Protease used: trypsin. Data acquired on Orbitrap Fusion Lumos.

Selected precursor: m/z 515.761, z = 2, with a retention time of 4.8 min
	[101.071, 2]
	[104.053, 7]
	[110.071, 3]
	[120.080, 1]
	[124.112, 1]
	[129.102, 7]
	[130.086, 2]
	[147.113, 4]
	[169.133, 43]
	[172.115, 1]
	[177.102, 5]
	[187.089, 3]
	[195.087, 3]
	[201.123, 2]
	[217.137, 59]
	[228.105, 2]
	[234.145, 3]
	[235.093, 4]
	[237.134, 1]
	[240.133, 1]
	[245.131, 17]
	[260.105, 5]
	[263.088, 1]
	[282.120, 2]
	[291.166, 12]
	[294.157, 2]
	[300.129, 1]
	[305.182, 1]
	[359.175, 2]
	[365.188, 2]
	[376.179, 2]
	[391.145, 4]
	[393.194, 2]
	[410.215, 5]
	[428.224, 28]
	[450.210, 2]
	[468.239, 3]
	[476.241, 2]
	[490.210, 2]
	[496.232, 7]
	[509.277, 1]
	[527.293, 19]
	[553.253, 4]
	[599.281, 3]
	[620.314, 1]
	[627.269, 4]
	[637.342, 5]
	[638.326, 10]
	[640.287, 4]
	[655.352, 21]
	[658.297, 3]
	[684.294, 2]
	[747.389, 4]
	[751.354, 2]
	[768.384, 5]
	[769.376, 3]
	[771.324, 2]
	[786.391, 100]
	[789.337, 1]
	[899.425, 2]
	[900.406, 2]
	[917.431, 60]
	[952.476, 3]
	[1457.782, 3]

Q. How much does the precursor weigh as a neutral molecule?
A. Multiplying (m/z − 1.00728) by 2 gives a neutral mass of 1029.507 Da.

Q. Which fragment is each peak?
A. y1 (147.113), y2 (234.145), y3 (291.166), y4 (428.224), y5 (527.293), y6 (655.352), y7 (786.391), y8 (917.431), b2 (245.131), y1-H2O (129.102), y1-NH3 (130.086), y4-H2O (410.215), y6-H2O (637.342), y6-NH3 (638.326), y7-H2O (768.384), y8-H2O (899.425), y8-NH3 (900.406), y8-H2O 2+ (450.210), a2 (217.137), int HG (195.087), int MM-CO (235.093), int VH (237.134), int MQ (260.105), int MM (263.088), int HGS (282.120), int VHG (294.157), int MQV (359.175), int MMQ (391.145), int MQVH (496.232), imm(Q) (101.071), imm(M) (104.053), imm(H) (110.071)

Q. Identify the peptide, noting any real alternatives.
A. IMMQVHGSK
ID confidence: 99%

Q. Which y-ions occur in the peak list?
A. y1, y2, y3, y4, y5, y6, y7 and y8.

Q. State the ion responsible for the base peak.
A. Identity of m/z 786.391: y7 - the last 7 residues (MQVHGSK), charge 1+.

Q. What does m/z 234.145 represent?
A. m/z 234.145 is identified as y2, representing the last 2 residues (SK), charge 1+.